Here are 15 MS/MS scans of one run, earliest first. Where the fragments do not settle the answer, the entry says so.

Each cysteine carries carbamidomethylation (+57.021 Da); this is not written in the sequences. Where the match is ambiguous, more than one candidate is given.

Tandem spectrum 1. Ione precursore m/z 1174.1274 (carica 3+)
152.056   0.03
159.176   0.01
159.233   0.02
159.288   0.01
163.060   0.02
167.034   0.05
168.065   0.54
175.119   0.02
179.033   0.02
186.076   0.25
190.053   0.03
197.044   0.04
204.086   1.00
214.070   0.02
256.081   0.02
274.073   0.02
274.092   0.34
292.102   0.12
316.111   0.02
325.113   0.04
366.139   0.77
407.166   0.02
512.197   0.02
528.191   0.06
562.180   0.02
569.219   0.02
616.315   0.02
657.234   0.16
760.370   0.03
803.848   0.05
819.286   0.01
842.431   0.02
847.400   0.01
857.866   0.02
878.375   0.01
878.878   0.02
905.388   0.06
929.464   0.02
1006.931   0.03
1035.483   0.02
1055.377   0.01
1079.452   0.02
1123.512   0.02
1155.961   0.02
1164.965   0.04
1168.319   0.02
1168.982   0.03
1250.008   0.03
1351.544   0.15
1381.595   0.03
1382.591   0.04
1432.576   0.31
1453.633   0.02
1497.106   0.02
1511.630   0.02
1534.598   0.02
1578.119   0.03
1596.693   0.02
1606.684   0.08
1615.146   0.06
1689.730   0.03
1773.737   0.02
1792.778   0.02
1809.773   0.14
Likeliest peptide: no peptide assigned

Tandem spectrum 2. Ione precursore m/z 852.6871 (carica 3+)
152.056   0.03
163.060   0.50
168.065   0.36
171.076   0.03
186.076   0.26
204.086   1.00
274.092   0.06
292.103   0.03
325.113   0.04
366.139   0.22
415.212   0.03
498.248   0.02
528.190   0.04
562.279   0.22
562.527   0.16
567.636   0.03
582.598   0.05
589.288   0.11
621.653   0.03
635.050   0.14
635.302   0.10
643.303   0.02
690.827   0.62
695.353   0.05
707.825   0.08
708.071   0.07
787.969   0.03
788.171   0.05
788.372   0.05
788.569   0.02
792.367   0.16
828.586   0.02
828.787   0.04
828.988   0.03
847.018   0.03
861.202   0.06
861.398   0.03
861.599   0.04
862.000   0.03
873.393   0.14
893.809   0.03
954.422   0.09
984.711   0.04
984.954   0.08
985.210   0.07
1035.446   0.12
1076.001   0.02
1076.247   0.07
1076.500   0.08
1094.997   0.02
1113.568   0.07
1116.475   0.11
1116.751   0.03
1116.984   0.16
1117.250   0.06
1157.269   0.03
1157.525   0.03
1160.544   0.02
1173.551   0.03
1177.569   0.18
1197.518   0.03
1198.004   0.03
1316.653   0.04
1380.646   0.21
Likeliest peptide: unknown

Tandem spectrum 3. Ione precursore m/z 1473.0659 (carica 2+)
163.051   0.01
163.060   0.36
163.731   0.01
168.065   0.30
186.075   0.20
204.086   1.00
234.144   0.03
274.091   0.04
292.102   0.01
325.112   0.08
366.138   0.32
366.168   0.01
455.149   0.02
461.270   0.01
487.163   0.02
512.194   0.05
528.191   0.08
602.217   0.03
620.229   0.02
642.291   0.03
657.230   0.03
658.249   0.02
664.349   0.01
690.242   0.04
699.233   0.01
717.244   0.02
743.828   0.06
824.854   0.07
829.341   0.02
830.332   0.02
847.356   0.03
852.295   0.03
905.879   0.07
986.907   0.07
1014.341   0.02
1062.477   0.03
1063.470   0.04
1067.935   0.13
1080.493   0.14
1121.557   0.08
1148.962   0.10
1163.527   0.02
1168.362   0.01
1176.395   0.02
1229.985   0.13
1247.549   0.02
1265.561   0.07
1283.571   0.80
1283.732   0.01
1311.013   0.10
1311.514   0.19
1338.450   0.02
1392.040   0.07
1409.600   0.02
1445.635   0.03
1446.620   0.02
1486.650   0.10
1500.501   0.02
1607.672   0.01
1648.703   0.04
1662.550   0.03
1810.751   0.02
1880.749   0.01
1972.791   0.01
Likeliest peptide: ENDNFNISK with an N-glycan of about 1865 Da, composition not settled
Assignment confidence: good
Alternative assignments: none
Fragment assignments: y2+ +SK = 234.144, y4+ +NI = 461.270, b5+ = 620.229, b7+ +NI = 847.356, b4-H2O+ = 455.149, b5-H2O+ = 602.217, b6-NH3+ = 717.244, b7-H2O+ = 829.341, b7-NH3+ = 830.332, HexNAc-2H2O = 168.065, HexNAc-H2O = 186.075, HexNAc = 204.086, HexHexNAc = 366.138, Hex2HexNAc = 528.191, Y1++ = 642.291, Y2++ = 743.828, Y3++ = 824.854, Y4++ = 905.879, Y5++ = 986.907, Y0+ = 1080.493, Y1+ = 1283.571, Y2+ = 1486.650, Y3+ = 1648.703, Y4+ = 1810.751, Y5+ = 1972.791

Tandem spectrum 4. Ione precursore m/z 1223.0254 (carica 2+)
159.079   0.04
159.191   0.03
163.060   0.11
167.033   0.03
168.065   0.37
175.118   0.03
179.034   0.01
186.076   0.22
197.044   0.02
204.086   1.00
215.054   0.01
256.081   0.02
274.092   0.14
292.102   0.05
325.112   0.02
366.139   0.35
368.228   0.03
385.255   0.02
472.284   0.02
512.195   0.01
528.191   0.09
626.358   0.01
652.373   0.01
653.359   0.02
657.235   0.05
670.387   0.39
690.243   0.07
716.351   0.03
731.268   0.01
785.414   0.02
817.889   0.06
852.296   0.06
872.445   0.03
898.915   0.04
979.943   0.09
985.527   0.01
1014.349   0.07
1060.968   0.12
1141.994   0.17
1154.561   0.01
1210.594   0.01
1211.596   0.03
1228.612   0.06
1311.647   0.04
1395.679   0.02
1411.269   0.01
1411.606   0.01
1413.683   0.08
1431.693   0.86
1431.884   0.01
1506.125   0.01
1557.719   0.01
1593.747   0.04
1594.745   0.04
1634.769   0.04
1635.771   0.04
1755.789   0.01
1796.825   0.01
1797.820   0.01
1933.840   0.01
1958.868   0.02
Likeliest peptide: ENISDPTSPLR with an N-glycan of about 1216 Da, composition not settled
Assignment confidence: good
Alternative assignments: none
Fragment assignments: y1+ +R = 175.118, y3+ +PL = 385.255, y4+ +S = 472.284, y6+ +PT = 670.387, y7+ +D = 785.414, y8+ +S = 872.445, y9+ +I = 985.527, y3-NH3+ = 368.228, y6-H2O+ = 652.373, y6-NH3+ = 653.359, HexNAc-2H2O = 168.065, HexNAc-H2O = 186.076, HexNAc = 204.086, HexHexNAc = 366.139, Hex2HexNAc = 528.191, Y1++ = 716.351, Y2++ = 817.889, Y3++ = 898.915, Y4++ = 979.943, Y5++ = 1060.968, Y0+ = 1228.612, Y1+ = 1431.693, Y2+ = 1634.769, Y3+ = 1796.825, Y4+ = 1958.868, Y2+ isotope = 1635.771, Y3+ isotope = 1797.820

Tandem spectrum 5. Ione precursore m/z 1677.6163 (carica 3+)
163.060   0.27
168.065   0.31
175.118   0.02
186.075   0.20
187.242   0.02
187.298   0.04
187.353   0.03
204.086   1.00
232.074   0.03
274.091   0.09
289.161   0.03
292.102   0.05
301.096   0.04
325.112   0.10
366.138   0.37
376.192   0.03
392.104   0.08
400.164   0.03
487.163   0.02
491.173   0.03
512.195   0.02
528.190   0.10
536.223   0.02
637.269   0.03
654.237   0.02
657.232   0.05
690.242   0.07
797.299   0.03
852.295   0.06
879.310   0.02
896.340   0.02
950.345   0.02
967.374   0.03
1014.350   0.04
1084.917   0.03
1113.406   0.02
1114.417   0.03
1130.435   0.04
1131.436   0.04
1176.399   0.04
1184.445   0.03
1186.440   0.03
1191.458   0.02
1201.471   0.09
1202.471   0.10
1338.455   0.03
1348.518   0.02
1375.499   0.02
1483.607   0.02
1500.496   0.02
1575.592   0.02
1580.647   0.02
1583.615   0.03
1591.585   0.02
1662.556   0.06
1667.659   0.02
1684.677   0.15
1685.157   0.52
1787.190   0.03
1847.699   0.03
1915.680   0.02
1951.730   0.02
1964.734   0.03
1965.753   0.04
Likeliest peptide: unidentified

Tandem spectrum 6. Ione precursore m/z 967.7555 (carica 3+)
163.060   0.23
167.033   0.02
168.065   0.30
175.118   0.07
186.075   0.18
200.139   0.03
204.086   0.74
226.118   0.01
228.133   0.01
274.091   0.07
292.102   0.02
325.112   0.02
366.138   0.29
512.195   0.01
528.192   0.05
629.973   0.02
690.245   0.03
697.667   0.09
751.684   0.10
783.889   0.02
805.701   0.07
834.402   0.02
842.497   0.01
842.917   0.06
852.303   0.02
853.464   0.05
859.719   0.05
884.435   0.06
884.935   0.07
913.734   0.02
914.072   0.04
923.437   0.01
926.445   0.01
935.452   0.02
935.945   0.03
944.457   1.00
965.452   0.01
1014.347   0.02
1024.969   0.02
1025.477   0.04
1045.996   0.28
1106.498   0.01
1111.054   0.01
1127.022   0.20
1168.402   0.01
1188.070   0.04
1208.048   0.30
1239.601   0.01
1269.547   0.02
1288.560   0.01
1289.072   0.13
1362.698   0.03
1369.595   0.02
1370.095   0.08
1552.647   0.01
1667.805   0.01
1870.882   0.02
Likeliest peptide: NINSSCRPGPGAWLR, glycosylated (about 1216 Da of glycan, composition uncertain)
Assignment confidence: good
Alternative assignments: none
Fragment assignments: y1+ +R = 175.118, y8+ = 853.464, b2+ +NI = 228.133, y11-NH3+ = 1239.601, a2+ = 200.139, HexNAc-2H2O = 168.065, HexNAc-H2O = 186.075, HexNAc = 204.086, HexHexNAc = 366.138, Hex2HexNAc = 528.192, Y1+++ = 629.973, Y2+++ = 697.667, Y3+++ = 751.684, Y4+++ = 805.701, Y0++ = 842.917, Y5+++ = 859.719, Y1++ = 944.457, Y2++ = 1045.996, Y3++ = 1127.022, Y4++ = 1208.048, Y5++ = 1289.072, int(PGA) = 226.118

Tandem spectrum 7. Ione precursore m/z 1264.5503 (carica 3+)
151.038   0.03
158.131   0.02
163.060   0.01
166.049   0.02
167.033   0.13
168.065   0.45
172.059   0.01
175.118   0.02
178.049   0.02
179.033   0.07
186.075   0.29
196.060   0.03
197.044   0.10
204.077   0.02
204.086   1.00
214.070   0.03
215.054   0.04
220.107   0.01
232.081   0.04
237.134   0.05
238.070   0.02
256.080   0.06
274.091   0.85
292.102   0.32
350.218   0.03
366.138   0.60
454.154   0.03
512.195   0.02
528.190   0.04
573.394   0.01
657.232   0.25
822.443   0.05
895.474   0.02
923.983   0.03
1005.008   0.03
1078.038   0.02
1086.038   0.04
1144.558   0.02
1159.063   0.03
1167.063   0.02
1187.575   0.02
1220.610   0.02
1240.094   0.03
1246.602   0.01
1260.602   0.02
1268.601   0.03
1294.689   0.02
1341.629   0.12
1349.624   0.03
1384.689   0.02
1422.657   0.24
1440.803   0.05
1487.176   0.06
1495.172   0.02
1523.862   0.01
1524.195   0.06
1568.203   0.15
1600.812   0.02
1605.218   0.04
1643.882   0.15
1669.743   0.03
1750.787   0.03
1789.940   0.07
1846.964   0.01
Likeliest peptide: VHIN(HexNAc4Hex5Fuc1NeuAc2)TTSDSILLK
Assignment confidence: good
Alternative assignments: none
Fragment assignments: y5+ = 573.394, b2+ +VH = 237.134, b3+ +I = 350.218, b12+ = 1294.689, HexNAc-2H2O = 168.065, HexNAc-H2O = 186.075, HexNAc = 204.086, NeuAc-H2O = 274.091, NeuAc = 292.102, HexHexNAc = 366.138, HexHexNAcFuc = 512.195, Hex2HexNAc = 528.190, HexHexNAcNeuAc = 657.232, Y1++ = 822.443, Y1+Fuc++ = 895.474, Y2++ = 923.983, Y3++ = 1005.008, Y4++ = 1086.038, Y5++ = 1167.063, Y0+ = 1440.803, Y1+ = 1643.882, Y1+Fuc+ = 1789.940, Y2+ = 1846.964

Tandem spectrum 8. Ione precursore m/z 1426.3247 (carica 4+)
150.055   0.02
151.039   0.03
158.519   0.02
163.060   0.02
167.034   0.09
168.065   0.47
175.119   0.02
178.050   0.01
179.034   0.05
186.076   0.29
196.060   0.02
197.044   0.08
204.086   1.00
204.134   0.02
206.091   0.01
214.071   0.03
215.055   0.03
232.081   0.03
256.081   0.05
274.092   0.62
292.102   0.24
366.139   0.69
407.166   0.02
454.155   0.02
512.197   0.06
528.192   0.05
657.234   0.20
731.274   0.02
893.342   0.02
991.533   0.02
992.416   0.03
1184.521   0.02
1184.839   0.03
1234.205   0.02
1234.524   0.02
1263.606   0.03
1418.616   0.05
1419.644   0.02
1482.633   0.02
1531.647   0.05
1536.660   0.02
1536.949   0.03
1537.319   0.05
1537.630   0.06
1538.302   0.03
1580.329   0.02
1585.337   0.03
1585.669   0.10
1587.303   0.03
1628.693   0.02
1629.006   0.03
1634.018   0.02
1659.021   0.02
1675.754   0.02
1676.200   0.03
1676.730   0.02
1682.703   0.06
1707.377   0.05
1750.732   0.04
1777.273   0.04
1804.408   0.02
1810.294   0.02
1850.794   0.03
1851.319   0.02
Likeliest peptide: no peptide assigned

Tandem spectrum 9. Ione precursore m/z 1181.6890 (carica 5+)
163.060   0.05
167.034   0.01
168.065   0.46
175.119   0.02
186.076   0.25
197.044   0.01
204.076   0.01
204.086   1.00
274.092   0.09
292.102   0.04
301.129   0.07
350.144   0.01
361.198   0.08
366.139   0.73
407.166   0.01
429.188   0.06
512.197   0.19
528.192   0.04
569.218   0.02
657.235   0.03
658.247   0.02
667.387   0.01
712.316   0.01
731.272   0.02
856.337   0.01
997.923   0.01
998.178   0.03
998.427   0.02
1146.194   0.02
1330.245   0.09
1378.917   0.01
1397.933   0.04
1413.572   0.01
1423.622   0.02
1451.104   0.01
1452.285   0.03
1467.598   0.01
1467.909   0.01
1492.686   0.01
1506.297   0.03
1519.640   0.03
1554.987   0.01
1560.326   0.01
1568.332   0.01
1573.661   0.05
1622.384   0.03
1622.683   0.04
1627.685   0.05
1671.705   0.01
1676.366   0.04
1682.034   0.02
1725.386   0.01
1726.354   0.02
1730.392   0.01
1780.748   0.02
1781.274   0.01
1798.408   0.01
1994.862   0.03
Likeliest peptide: unidentified

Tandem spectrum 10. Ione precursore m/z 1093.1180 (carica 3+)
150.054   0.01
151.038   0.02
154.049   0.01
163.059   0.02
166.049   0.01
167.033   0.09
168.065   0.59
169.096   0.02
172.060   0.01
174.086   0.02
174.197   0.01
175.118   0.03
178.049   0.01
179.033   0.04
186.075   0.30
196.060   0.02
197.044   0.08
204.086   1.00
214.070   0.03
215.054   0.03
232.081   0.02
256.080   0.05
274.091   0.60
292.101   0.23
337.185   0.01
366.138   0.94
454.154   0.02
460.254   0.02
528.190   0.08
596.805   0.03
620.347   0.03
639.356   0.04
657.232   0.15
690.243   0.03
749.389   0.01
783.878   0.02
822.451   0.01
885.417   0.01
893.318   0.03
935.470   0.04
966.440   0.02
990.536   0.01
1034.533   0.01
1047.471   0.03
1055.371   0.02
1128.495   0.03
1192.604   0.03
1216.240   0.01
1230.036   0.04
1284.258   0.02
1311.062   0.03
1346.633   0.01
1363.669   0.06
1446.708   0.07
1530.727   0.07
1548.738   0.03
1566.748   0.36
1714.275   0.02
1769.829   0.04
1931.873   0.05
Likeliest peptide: N(HexNAc4Hex5NeuAc1)NTVWEFANIR
Assignment confidence: good
Alternative assignments: none
Fragment assignments: y1+ +R = 175.118, y5+ = 620.347, y6+ +E = 749.389, y7+ +W = 935.470, y8+ +V = 1034.533, HexNAc-2H2O = 168.065, HexNAc-H2O = 186.075, HexNAc = 204.086, NeuAc-H2O = 274.091, NeuAc = 292.101, HexHexNAc = 366.138, Hex2HexNAc = 528.190, HexHexNAcNeuAc = 657.232, Y1++ = 783.878, Y2++ = 885.417, Y3++ = 966.440, Y4++ = 1047.471, Y5++ = 1128.495, Y0+ = 1363.669, Y1+ = 1566.748, Y2+ = 1769.829, Y3+ = 1931.873

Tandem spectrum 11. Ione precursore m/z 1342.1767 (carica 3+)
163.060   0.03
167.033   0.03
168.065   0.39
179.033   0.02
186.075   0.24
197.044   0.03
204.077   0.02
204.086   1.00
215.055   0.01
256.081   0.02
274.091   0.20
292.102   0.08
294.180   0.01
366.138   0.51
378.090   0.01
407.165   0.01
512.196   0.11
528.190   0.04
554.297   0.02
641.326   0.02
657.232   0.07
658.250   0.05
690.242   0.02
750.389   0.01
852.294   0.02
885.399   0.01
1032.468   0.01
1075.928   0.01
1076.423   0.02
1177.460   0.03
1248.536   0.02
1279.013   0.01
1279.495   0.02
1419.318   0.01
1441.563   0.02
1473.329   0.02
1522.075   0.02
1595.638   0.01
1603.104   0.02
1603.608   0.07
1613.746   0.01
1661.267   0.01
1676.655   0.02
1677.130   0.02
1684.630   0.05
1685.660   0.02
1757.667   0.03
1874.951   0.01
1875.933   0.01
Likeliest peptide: CCGFTNYTDFEDSPYFK with an N-glycan of about 1874 Da, composition not settled
Assignment confidence: good
Alternative assignments: none
Fragment assignments: y2+ +FK = 294.180, y4+ +PY = 554.297, y5+ +S = 641.326, y7+ +ED = 885.399, y8+ +F = 1032.468, y10+ +TD = 1248.536, b3+ +CCG = 378.090, HexNAc-2H2O = 168.065, HexNAc-H2O = 186.075, HexNAc = 204.086, HexHexNAc = 366.138, HexHexNAcFuc = 512.196, Hex2HexNAc = 528.190, Y0++ = 1075.928, Y1++ = 1177.460, Y2++ = 1279.013, Y5++ = 1522.075, Y0++ isotope = 1076.423

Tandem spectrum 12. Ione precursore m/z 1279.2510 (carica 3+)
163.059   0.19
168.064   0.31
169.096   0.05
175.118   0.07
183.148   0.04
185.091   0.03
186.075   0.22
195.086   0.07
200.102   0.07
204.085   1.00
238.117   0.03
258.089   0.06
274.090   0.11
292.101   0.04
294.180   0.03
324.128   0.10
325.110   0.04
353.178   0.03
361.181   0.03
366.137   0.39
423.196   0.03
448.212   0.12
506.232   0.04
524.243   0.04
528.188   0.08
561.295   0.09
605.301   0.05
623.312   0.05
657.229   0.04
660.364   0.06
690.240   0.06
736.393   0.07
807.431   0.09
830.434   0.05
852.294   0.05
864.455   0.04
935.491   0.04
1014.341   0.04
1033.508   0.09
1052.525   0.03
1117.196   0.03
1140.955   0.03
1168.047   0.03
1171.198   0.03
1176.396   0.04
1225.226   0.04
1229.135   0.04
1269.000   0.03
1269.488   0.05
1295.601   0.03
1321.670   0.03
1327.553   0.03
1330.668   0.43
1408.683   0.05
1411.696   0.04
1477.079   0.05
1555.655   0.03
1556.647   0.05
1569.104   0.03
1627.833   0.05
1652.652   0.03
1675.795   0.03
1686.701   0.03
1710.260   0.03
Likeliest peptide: GHEVTVLASSASILFDPNNSSALK carrying about 1378 Da of N-glycan of unsettled composition
Assignment confidence: good
Alternative assignments: none
Fragment assignments: y8+ = 830.434, b2+ +GH = 195.086, b3+ +E = 324.128, b4+ +V = 423.196, b5+ +T = 524.243, b6+ +V = 623.312, b7+ +L = 736.393, b8+ +A = 807.431, b11+ +SSA = 1052.525, b16+ = 1627.833, b5-H2O+ = 506.232, b6-H2O+ = 605.301, HexNAc-2H2O = 168.064, HexNAc-H2O = 186.075, HexNAc = 204.085, HexHexNAc = 366.137, Hex2HexNAc = 528.188, Y5+++ = 1117.196, Y0++ = 1229.135, Y1++ = 1330.668

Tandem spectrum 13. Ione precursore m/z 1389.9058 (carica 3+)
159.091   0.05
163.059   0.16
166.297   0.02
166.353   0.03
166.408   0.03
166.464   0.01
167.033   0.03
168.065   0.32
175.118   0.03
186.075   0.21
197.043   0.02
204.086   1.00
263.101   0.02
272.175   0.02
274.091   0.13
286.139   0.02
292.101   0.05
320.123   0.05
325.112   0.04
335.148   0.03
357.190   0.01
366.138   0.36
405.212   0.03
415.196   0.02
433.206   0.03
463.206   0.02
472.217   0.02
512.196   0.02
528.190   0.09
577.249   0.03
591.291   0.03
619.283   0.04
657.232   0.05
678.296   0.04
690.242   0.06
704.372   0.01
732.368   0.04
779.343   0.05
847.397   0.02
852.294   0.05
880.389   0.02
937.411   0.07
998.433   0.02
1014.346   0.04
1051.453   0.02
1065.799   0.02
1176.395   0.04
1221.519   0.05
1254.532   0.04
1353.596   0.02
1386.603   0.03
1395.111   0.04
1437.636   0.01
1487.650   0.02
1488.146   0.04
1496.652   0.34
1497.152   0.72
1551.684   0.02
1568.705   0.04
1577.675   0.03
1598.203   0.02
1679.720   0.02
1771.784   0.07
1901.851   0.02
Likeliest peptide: FDGLWIDMNEPSSFVNGTTTNQCR carrying about 1378 Da of N-glycan of unsettled composition
Assignment confidence: good
Alternative assignments: none
Fragment assignments: y1+ +R = 175.118, y2+ +C = 335.148, y3+ +Q = 463.206, y4+ +N = 577.249, y5+ +T = 678.296, y6+ +T = 779.343, y7+ +T = 880.389, y8+ +G = 937.411, y9+ +N = 1051.453, y14+ = 1568.705, b2+ +FD = 263.101, b3+ +G = 320.123, b4+ +L = 433.206, b5+ +W = 619.283, b6+ +I = 732.368, b7+ +D = 847.397, b10+ +MNE = 1221.519, y14-NH3+ = 1551.684, b4-H2O+ = 415.196, a4+ = 405.212, a5+ = 591.291, a6+ = 704.372, HexNAc-2H2O = 168.065, HexNAc-H2O = 186.075, HexNAc = 204.086, HexHexNAc = 366.138, Hex2HexNAc = 528.190, Y2+++ = 1065.799, Y0++ = 1395.111, Y1++ = 1496.652, Y2++ = 1598.203, int(DGL) = 286.139, int(GLW) = 357.190, int(DGLW) = 472.217, imm(W) = 159.091, Y1++ isotope = 1497.152

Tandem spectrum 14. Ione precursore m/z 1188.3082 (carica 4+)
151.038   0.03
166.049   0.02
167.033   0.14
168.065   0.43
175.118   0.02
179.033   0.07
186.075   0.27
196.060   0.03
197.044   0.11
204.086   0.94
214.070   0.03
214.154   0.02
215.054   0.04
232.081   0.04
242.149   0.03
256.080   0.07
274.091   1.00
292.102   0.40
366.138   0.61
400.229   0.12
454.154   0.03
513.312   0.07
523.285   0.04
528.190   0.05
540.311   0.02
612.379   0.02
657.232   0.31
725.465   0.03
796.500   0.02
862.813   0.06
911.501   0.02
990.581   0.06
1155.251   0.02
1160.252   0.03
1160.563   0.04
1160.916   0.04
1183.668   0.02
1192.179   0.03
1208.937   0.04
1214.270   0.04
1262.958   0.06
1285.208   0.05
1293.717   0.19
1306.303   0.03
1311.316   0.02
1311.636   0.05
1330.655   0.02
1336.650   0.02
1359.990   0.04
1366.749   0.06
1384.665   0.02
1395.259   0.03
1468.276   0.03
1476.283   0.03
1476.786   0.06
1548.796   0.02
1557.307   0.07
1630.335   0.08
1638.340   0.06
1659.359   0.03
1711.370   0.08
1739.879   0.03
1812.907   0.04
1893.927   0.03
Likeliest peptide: QLINALQINNTAVGHALVLPAGR plus an N-glycan near 2367 Da; its composition is open
Assignment confidence: good
Alternative assignments: none
Fragment assignments: y1+ +R = 175.118, y4+ +PAG = 400.229, y5+ +L = 513.312, y6+ +V = 612.379, y7+ +L = 725.465, y8+ +A = 796.500, y10+ +GH = 990.581, b2+ +QL = 242.149, b5+ +INA = 540.311, b5-NH3+ = 523.285, a2+ = 214.154, HexNAc-2H2O = 168.065, HexNAc-H2O = 186.075, HexNAc = 204.086, NeuAc-H2O = 274.091, NeuAc = 292.102, HexHexNAc = 366.138, Hex2HexNAc = 528.190, HexHexNAcNeuAc = 657.232, Y1+++ = 862.813, Y0++ = 1192.179, Y1++ = 1293.717, Y2++ = 1395.259, Y3++ = 1476.283, Y4++ = 1557.307, Y5++ = 1638.340, Y3++ isotope = 1476.786

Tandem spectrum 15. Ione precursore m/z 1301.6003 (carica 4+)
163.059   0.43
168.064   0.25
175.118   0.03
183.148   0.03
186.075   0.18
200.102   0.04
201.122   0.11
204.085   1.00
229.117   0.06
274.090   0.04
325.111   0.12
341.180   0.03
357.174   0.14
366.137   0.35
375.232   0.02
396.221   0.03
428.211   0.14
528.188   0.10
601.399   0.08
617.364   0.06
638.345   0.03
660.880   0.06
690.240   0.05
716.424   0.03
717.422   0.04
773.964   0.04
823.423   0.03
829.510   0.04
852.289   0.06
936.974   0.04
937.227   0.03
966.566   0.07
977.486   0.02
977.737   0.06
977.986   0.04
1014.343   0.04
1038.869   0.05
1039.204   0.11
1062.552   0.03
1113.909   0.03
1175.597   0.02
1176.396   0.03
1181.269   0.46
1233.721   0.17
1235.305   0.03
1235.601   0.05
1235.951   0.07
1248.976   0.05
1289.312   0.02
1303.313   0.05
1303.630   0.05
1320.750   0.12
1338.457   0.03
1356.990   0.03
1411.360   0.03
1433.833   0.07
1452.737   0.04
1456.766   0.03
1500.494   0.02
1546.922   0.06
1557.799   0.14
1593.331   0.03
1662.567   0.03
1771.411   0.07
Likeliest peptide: DLQAPLGQSFSCSNSSIILSPAVHLDLLSLR, glycosylated (about 1865 Da of glycan, composition uncertain)
Assignment confidence: good
Alternative assignments: none
Fragment assignments: y1+ +R = 175.118, y3+ +SL = 375.232, y5+ +LL = 601.399, y6+ +D = 716.424, y7+ +L = 829.510, y8+ +H = 966.566, y11+ +PAV = 1233.721, y11++ = 617.364, y12+ +S = 1320.750, y12++ = 660.880, y13+ +L = 1433.833, y13++ = 717.422, y14+ +I = 1546.922, y14++ = 773.964, b2+ +DL = 229.117, b3+ +Q = 357.174, b4+ +A = 428.211, b6+ +PL = 638.345, b8+ +GQ = 823.423, b25-NH3++ = 1303.630, a2+ = 201.122, HexNAc-2H2O = 168.064, HexNAc-H2O = 186.075, HexNAc = 204.085, HexHexNAc = 366.137, Hex2HexNAc = 528.188, Y2++++ = 936.974, Y3++++ = 977.486, Y1+++ = 1181.269, Y4+++ = 1356.990, Y1++ = 1771.411, int(QA) = 200.102, int(PLGQ) = 396.221, Y2++++ isotope = 937.227, Y3++++ isotope = 977.737, Y3++++ 2nd isotope = 977.986

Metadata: The digesting enzyme was trypsin. MS/MS fragmentation: HCD.